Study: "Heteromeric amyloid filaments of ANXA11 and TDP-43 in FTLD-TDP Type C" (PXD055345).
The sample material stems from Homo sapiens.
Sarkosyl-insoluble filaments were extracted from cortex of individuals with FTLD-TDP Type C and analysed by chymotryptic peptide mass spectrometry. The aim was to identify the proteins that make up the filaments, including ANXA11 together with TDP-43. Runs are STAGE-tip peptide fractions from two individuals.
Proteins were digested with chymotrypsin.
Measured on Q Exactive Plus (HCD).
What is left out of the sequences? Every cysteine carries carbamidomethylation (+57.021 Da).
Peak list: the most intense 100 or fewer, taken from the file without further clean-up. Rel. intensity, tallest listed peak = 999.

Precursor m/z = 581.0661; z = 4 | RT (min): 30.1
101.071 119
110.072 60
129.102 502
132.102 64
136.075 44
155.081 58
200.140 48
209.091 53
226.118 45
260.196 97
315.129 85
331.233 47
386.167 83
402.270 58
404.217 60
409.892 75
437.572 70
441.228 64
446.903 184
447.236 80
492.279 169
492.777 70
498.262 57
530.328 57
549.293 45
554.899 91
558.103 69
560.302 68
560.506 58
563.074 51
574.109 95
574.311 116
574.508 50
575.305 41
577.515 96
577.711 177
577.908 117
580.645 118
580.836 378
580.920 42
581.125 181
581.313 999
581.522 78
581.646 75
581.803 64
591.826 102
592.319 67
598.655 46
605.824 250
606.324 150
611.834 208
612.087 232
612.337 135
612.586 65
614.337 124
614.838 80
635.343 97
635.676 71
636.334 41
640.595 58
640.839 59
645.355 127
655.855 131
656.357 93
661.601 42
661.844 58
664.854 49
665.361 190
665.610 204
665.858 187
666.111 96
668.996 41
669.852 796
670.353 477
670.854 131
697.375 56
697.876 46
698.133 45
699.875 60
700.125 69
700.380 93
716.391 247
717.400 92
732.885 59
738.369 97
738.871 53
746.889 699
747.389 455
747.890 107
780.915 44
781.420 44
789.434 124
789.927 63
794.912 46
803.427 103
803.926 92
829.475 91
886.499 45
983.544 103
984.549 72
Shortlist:
1) KTRSSRHTQGAQPGLADQAAKL | 98%
Chemical formula: C96H165N35O32; Theoretical neutral mass: 2320.2360 Da; Error: -0.3 ppm; Backbone bonds with an ion: 12 of 21; Protein: SRC kinase signaling inhibitor 1 (SRCIN1, Q9C0H9)
Peak assignments:
y1 132.102
y2 260.196
y3 331.233
y4 402.270
y5 530.328
y6 645.355
y7 716.391
y8 829.475
y9 886.499
y10 983.544
y10²⁺ 492.279
y12²⁺ 591.826
b11²⁺ 605.824
b11³⁺ 404.217
b12²⁺ 669.852
b12³⁺ 446.903
b14²⁺ 746.889
b14³⁺ 498.262
b15²⁺ 803.427
b14-NH3²⁺ 738.369
b15-NH3²⁺ 794.912
internal PG 155.081
internal AK 200.140
internal QP 226.118
internal ADQ 315.129
internal ADQA 386.167
imm(Q) 101.071
imm(H) 110.072
b12³⁺ isotope 447.236
y10²⁺ isotope 492.777
b11²⁺ isotope 606.324
b12²⁺ isotope 670.353
b12²⁺ 2nd isotope 670.854
y7 isotope 717.400
b14-NH3²⁺ isotope 738.871
b14²⁺ isotope 747.389
b14²⁺ 2nd isotope 747.890
b15²⁺ isotope 803.926
y10 isotope 984.549